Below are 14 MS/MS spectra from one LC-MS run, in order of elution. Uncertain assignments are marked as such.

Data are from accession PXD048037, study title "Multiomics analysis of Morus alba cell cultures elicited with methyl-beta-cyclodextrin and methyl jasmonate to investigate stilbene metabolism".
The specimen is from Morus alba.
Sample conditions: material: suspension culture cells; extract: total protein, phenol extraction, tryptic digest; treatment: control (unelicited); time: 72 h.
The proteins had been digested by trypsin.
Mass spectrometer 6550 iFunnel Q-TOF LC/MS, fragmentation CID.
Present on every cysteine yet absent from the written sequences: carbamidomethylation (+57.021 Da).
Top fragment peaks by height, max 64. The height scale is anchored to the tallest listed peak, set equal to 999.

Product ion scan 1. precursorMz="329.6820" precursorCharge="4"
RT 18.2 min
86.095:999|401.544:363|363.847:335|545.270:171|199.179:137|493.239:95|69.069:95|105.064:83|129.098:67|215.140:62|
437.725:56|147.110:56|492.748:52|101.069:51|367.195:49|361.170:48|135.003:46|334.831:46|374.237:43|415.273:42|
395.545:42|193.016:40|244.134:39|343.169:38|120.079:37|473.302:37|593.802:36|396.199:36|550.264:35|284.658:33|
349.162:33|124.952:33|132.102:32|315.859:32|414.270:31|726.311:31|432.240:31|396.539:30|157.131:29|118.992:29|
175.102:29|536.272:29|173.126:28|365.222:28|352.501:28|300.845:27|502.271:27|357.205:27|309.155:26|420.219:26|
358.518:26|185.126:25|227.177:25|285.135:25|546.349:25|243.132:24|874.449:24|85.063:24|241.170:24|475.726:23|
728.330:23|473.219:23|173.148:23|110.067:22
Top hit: ILSQDKEHFAK (0.85)
Error: +4.3 ppm
Marked peaks: 86.095 (immonium L/I), 401.544 (y10^3+), 363.847 (y9^3+), 545.270 (y9^2+), 199.179 (a2), 493.239 (y8-NH3^2+), 437.725 (y7^2+), 492.748 (y8-H2O^2+), 120.079 (immonium F), 536.272 (y9-H2O^2+), 365.222 (y3), 502.271 (y4), 227.177 (b2), 285.135 (int(HF)), 243.132 (y4-NH3^2+), 874.449 (y7)

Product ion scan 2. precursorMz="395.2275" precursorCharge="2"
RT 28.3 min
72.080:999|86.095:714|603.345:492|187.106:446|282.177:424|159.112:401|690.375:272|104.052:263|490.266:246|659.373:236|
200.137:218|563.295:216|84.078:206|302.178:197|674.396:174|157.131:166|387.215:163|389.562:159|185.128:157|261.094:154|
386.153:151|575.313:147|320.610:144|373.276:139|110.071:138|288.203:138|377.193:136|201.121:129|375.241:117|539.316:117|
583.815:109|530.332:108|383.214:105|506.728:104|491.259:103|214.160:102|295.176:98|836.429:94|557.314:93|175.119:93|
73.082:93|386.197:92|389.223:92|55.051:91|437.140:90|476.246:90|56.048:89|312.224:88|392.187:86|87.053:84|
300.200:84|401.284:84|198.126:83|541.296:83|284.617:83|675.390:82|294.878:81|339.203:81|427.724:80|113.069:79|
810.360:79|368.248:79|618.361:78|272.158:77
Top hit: VSLDVTR (0.90)
Error: +1.6 ppm
Marked peaks: 72.080 (immonium V), 86.095 (immonium L/I), 603.345 (y5), 187.106 (b2), 282.177 (b3-H2O), 159.112 (a2), 690.375 (y6), 490.266 (y4), 302.178 (y5^2+), 201.121 (int(SL)), 375.241 (y3), 175.119 (y1), 73.082 (immonium V M+1)

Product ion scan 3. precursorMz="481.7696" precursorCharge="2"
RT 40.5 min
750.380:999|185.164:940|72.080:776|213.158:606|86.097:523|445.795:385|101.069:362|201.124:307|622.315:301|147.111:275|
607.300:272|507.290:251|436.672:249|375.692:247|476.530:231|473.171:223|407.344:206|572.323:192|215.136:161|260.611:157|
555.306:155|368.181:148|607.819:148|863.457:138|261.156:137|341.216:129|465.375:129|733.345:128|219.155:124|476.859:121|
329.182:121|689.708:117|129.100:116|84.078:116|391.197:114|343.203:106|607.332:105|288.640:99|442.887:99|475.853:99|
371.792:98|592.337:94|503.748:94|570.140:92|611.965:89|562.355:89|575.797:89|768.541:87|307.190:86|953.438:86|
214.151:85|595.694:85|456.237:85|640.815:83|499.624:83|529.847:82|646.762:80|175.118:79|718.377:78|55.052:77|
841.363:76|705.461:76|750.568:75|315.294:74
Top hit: VLQDVFNK (0.99)
Error: +1.4 ppm
Marked peaks: 750.380 (y6), 185.164 (a2), 72.080 (immonium V), 213.158 (b2), 86.097 (immonium L/I), 101.069 (immonium Q), 622.315 (y5), 147.111 (y1), 507.290 (y4), 375.692 (y6^2+), 555.306 (b5), 863.457 (y7), 261.156 (y2), 341.216 (b3), 733.345 (y6-NH3), 391.197 (y3-NH3), 456.237 (b4)

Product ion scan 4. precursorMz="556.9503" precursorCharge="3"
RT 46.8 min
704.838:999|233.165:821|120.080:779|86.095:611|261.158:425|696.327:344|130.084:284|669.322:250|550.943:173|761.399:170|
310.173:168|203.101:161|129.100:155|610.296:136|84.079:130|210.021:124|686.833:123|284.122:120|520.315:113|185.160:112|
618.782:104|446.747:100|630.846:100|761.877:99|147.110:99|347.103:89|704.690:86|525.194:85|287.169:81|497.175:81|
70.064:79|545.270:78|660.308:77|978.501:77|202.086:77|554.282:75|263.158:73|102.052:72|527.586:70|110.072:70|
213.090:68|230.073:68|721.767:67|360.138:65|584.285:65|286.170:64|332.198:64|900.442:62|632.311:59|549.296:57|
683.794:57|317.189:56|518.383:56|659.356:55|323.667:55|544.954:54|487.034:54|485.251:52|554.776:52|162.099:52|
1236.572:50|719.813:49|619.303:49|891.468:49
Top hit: FLATEESYAHPIYK (0.99)
Error: +5.7 ppm
Marked peaks: 704.838 (y12^2+), 233.165 (a2), 120.080 (immonium F), 86.095 (immonium L/I), 261.158 (b2), 696.327 (y12-NH3^2+), 130.084 (y1-NH3), 669.322 (y11^2+), 550.943 (p-H2O^3+), 310.173 (y2), 610.296 (y10-NH3^2+), 84.079 (immonium K-NH3), 520.315 (y4), 761.877 (b13^2+), 147.110 (y1), 70.064 (immonium P), 545.270 (y9-H2O^2+), 660.308 (y11-H2O^2+), 978.501 (y8), 554.282 (y9^2+), 110.072 (immonium H), 360.138 (int(TEE)), 332.198 (b3), 1236.572 (y10), 891.468 (y7)

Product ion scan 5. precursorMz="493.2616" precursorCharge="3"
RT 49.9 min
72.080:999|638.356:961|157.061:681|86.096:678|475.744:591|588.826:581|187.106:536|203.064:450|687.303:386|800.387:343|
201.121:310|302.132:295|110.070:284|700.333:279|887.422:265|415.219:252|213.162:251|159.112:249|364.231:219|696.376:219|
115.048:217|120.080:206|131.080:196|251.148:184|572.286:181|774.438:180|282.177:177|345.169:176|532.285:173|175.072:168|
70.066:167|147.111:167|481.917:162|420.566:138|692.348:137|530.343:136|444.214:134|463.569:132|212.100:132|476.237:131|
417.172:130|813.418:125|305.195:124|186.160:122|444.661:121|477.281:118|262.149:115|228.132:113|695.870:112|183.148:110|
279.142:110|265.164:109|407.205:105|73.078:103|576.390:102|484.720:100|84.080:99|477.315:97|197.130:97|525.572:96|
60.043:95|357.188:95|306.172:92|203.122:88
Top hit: SDVLIHLPNEGQR (0.99)
Error: -3.7 ppm
Marked peaks: 72.080 (immonium V), 638.356 (y11^2+), 86.096 (immonium L/I), 475.744 (y8^2+), 588.826 (y10^2+), 203.064 (b2), 302.132 (b3), 110.070 (immonium H), 700.333 (y6), 415.219 (b4), 364.231 (int(LIH)), 251.148 (int(IH)), 532.285 (y9^2+), 175.072 (a2), 70.066 (immonium P), 212.100 (int(PN)), 813.418 (y7), 695.870 (y12^2+), 407.205 (y7^2+), 477.315 (int(LIHL)), 60.043 (a1)

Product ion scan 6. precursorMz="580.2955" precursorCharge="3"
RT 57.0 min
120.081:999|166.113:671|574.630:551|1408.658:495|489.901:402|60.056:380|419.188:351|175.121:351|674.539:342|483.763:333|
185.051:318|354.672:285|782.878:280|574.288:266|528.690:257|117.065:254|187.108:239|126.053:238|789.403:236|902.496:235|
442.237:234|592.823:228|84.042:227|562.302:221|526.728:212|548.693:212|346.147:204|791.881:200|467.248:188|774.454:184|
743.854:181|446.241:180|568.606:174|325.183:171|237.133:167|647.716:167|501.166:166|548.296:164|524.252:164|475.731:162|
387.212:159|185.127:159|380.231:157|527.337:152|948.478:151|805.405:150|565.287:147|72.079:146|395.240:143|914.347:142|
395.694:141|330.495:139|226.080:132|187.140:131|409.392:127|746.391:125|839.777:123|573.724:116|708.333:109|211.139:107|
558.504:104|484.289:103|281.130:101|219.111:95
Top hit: RPPGYAFLEFDDRR (0.99)
Error: +3.4 ppm
Marked peaks: 120.081 (immonium F), 166.113 (y2^2+), 1408.658 (b12), 419.188 (y6^2+), 175.121 (y1), 354.672 (y5^2+), 782.878 (b13^2+), 574.288 (p-H2O^3+), 789.403 (b7), 902.496 (b8), 791.881 (y13^2+), 446.241 (y3), 237.133 (b2-NH3), 475.731 (y7^2+), 708.333 (y5)

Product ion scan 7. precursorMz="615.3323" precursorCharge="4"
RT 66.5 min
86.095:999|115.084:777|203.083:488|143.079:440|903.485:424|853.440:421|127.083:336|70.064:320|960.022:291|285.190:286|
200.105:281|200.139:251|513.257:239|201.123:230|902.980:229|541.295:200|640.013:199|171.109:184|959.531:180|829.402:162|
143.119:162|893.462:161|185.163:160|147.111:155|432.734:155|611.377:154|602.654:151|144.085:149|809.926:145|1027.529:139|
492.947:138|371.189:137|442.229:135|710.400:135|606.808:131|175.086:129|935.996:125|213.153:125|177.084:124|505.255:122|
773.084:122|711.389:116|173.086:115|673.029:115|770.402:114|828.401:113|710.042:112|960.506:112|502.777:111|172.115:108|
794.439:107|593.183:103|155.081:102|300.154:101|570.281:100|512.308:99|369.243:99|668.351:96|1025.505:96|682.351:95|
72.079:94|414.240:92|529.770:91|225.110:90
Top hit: AAGLEVIVSVRPGNGPLPENHGFK (0.90)
Error: -5.2 ppm
Marked peaks: 86.095 (immonium L/I), 115.084 (a2), 903.485 (y17^2+ M+1), 853.440 (y16^2+), 70.064 (immonium P), 200.105 (b3), 902.980 (y17^2+), 541.295 (b6), 640.013 (y18^3+), 959.531 (y18^2+), 147.111 (y1), 809.926 (y15^2+), 442.229 (b5), 673.029 (y19^3+), 828.401 (y7), 300.154 (int(GLE)), 682.351 (y13^2+), 72.079 (immonium V)

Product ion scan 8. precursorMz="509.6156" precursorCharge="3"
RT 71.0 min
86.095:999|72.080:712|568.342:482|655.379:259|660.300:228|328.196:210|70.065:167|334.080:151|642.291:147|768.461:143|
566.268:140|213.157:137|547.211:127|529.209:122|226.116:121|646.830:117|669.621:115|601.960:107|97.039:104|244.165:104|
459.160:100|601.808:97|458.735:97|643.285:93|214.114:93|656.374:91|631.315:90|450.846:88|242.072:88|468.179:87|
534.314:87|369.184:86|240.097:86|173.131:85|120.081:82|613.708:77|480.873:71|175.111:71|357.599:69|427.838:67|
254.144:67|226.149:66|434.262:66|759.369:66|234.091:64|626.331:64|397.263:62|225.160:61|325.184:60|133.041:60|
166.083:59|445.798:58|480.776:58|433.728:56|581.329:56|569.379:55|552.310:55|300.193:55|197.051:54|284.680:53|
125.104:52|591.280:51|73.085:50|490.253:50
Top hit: DCGLTIVLSPQVPK (0.90)
Error: +4.9 ppm
Marked peaks: 86.095 (immonium L/I), 72.080 (immonium V), 568.342 (y5), 655.379 (y6), 660.300 (b6), 328.196 (y6^2+), 70.065 (immonium P), 642.291 (b6-H2O), 768.461 (y7), 547.211 (b5), 529.209 (b5-H2O), 226.116 (int(PQ)), 244.165 (y2), 434.262 (y8^2+), 759.369 (b7), 325.184 (int(PQV)), 300.193 (int(VLS)), 284.680 (y5^2+)

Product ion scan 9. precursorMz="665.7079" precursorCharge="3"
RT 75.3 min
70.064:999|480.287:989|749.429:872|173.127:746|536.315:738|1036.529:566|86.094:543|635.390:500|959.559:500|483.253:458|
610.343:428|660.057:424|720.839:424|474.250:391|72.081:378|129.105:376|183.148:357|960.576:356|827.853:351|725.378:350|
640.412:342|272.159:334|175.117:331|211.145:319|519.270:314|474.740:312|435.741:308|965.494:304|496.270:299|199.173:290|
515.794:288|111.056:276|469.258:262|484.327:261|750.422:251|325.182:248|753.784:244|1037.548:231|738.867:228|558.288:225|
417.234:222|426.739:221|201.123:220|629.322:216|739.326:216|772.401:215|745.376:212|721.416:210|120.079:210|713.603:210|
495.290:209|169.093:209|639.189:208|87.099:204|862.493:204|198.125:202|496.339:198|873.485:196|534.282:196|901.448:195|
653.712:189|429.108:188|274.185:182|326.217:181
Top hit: LIHLNSATDAPLNVTFIR (0.90)
Error: +3.5 ppm
Marked peaks: 70.064 (immonium P), 480.287 (y8^2+), 749.429 (b7), 173.127 (int(VT-CO)), 536.315 (y4), 1036.529 (b10), 86.094 (immonium L/I), 635.390 (y5), 959.559 (y8), 483.253 (b9^2+), 474.250 (b9-H2O^2+), 72.081 (immonium V), 175.117 (y1), 474.740 (b9-NH3^2+), 965.494 (b9), 515.794 (y9^2+), 325.182 (int(PLN)), 558.288 (b11-H2O^2+), 417.234 (b8-NH3^2+), 201.123 (int(VT)), 772.401 (b15-NH3^2+), 120.079 (immonium F), 862.493 (y7)

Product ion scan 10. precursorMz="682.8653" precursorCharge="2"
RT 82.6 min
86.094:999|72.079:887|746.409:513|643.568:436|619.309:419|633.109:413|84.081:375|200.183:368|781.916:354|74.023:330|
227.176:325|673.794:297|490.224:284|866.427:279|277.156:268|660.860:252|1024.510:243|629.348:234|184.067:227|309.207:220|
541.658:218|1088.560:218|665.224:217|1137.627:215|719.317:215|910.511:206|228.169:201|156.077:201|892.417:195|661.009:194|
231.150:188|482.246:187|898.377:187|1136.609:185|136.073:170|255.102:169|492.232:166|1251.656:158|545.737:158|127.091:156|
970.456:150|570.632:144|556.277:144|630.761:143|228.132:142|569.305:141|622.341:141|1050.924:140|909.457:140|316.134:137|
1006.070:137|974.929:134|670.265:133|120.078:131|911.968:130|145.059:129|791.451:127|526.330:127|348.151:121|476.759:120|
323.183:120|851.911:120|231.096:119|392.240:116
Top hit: YLNDLPVLDFR (0.60)
Marked peaks: 86.094 (immonium L/I), 72.079 (immonium V), 746.409 (y6), 619.309 (b5), 277.156 (b2), 1088.560 (y9), 910.511 (b8-H2O), 120.078 (immonium F)

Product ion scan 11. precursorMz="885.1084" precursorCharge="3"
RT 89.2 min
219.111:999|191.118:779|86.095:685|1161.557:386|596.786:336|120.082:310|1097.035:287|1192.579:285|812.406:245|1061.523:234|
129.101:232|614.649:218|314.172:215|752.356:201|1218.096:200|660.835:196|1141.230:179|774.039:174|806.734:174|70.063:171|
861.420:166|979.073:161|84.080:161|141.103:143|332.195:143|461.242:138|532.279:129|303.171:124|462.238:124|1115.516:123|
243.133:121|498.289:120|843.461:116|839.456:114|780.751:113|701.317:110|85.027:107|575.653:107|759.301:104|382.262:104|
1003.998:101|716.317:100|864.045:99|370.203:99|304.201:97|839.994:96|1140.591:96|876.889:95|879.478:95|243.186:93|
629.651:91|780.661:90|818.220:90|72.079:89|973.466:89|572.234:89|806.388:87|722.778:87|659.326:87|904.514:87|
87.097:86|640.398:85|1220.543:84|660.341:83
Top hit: AFIEADEAEMLLKPLTEPGNSYSK (0.90)
Error: +1.5 ppm
Marked peaks: 219.111 (b2), 191.118 (a2), 86.095 (immonium L/I), 1161.557 (y21^2+), 596.786 (y11^2+), 120.082 (immonium F), 1097.035 (y20^2+), 1192.579 (y11), 812.406 (y22^3+), 1061.523 (y19^2+), 129.101 (y1-H2O), 314.172 (int(IEA)), 752.356 (y7), 1218.096 (y22^2+), 660.835 (y12^2+), 70.063 (immonium P), 861.420 (y23^3+), 84.080 (immonium K-NH3), 332.195 (b3), 461.242 (b4), 532.279 (b5), 243.133 (int(IE)), 839.456 (y15^2+), 1003.998 (y18^2+), 304.201 (a3), 87.097 (immonium L/I M+1), 1220.543 (b11)

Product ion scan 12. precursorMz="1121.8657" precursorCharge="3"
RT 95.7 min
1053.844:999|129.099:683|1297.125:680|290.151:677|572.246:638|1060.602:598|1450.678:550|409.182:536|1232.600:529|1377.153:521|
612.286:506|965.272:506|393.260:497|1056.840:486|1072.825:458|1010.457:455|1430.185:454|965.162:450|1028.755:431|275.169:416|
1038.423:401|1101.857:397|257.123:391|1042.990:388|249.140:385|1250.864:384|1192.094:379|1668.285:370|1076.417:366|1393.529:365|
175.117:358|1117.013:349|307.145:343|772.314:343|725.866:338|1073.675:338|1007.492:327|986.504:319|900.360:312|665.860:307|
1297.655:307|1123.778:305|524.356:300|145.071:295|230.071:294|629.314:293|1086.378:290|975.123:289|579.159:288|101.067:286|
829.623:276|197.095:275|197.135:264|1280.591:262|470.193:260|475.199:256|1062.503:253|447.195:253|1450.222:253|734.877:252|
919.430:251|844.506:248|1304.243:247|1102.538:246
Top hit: FGPYFCQPVIAGLSDEDKPFICTMDSIGAK (0.60)
Marked peaks: 1450.678 (y13-NH3), 1232.600 (y23^2+), 612.286 (b5), 275.169 (y3), 772.314 (b6), 725.866 (y13-NH3^2+), 900.360 (b7), 101.067 (y2-NH3^2+), 1280.591 (b11), 447.195 (b4-H2O)

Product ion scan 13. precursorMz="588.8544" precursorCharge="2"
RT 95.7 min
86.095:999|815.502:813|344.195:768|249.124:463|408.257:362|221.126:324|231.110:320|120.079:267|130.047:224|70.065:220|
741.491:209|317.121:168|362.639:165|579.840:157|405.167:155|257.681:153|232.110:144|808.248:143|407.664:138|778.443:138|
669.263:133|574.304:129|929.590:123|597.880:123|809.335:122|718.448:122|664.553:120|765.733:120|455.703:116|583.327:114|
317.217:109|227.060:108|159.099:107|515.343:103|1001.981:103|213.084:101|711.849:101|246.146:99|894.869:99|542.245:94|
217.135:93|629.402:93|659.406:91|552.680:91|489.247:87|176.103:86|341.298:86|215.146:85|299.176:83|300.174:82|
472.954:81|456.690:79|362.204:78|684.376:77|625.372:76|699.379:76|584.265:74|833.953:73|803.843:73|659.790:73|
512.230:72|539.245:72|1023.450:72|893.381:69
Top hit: FTLPPFLTLK (0.90)
Error: -1.0 ppm
Marked peaks: 86.095 (immonium L/I), 815.502 (y7), 344.195 (b3-H2O), 249.124 (b2), 408.257 (y7^2+), 221.126 (a2), 231.110 (b2-H2O), 120.079 (immonium F), 70.065 (immonium P), 718.448 (y6), 362.204 (b3)

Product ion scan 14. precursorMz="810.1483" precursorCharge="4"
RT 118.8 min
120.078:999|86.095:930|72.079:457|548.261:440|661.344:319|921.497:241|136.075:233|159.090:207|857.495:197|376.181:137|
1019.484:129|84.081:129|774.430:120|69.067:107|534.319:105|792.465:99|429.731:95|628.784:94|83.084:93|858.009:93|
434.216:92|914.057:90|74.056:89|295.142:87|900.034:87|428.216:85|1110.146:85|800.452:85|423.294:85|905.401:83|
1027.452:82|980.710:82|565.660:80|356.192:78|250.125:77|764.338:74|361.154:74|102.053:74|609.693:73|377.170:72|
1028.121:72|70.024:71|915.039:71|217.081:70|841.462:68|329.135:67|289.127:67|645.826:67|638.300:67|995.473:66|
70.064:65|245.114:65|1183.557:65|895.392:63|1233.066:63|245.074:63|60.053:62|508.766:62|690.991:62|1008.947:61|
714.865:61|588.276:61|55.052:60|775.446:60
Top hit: LKDTWNVWSEYGNMSSATVFFILNQMR (0.60)
Marked peaks: 86.095 (immonium L/I), 72.079 (immonium V), 548.261 (y4), 661.344 (y5), 921.497 (y7), 136.075 (immonium Y), 159.090 (immonium W), 84.081 (immonium K-NH3), 774.430 (y6), 434.216 (y3), 295.142 (int(FF)), 1027.452 (b18-NH3^2+), 356.192 (int(LNQ)), 217.081 (int(DT))